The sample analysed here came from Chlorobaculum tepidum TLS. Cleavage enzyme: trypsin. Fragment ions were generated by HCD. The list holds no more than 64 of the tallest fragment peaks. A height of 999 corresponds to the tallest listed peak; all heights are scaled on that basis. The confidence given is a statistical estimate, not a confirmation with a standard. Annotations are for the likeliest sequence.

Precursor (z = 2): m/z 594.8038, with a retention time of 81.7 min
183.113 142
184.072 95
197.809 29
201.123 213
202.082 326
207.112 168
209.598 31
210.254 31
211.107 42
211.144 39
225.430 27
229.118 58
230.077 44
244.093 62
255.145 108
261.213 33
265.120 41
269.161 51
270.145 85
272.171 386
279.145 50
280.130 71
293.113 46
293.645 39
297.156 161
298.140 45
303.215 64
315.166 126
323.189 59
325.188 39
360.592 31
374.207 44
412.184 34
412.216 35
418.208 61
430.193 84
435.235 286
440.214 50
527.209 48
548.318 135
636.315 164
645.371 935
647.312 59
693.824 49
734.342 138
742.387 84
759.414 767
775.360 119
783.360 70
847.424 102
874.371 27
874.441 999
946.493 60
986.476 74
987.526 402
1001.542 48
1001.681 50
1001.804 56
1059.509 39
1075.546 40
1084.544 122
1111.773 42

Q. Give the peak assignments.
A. 183.113 is int(SI-H2O) | 184.072 is b(2)-H2O+ | 201.123 is int(SI) | 202.082 is b(2)+ | 211.144 is int(PI) | 229.118 is int(ID) | 230.077 is int(DN) | 255.145 is y(2)-NH3+ | 272.171 is y(2)+ | 297.156 is b(3)-H2O+ | 298.140 is b(3)-NH3+ | 315.166 is b(3)+ | 323.189 is y(5)++ | 325.188 is int(NPI) | 374.207 is int(PIY) | 412.184 is b(4)-H2O+ | 418.208 is y(3)-NH3+ | 430.193 is b(4)+ | 435.235 is y(3)+ | 440.214 is int(IDNP) | 527.209 is b(5)-NH3+ | 548.318 is y(4)+ | 645.371 is y(5)+ | 742.387 is y(6)-NH3+ | 759.414 is y(6)+ | 874.441 is y(7)+ | 987.526 is y(8)+

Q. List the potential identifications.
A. NSIDNPIYPR
Confidence in the match: 99%
Competing matches: none close

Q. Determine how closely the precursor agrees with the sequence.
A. Theoretical m/z = 594.8040, thus error = -0.4 ppm.

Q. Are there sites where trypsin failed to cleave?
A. No missed sites.

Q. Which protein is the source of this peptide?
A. Outer membrane protein assembly factor BamA (CT0266, Q8KFQ6), residues 630 to 639.